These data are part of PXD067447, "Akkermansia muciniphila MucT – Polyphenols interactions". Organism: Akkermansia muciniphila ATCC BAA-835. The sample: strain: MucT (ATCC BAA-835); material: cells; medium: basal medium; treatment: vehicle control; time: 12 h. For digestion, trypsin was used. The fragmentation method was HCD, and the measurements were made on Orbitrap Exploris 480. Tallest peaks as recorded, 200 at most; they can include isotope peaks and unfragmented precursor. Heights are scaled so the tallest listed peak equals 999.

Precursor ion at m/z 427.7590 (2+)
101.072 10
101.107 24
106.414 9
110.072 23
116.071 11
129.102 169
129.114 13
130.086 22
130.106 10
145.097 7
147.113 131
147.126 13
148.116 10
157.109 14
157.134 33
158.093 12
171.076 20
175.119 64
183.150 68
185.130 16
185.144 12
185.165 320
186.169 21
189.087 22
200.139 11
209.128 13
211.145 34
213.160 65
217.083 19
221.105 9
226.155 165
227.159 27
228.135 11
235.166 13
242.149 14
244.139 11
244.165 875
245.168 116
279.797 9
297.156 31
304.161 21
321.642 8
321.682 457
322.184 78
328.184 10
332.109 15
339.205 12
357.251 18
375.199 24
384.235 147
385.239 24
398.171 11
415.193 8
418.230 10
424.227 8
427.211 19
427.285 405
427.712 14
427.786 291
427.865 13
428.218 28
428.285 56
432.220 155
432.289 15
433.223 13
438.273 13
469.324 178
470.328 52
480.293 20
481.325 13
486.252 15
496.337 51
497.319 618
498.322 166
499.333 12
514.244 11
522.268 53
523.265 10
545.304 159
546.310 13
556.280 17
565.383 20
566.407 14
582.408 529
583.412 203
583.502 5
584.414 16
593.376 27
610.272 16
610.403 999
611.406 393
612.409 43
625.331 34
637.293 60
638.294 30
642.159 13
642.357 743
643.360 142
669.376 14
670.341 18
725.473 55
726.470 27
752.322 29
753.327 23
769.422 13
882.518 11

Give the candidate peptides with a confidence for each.
VIPLQER - 0.99

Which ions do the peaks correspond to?
101.072 = imm. Q | 129.114 = imm. R | 157.109 = y1-18 | 158.093 = y1-17 | 175.119 = y1 | 185.165 = a2 | 186.169 = a2 iso1 | 213.160 = b2 | 304.161 = y2 | 321.682 = y5^2 | 322.184 = y5^2 iso1 | 339.205 = int PLQ | 415.193 = y3-17 | 432.220 = y3 | 433.223 = y3 iso1 | 545.304 = y4 | 546.310 = y4 iso1 | 625.331 = y5-17 | 642.357 = y5 | 643.360 = y5 iso1
Apparently also in the isolation window: RLNIIPK/2 at m/z 427.29, with 147.113 = y1 | 244.165 = y2 | 357.251 = y3 | 384.235 = b3 | 497.319 = b4 | 610.403 = b5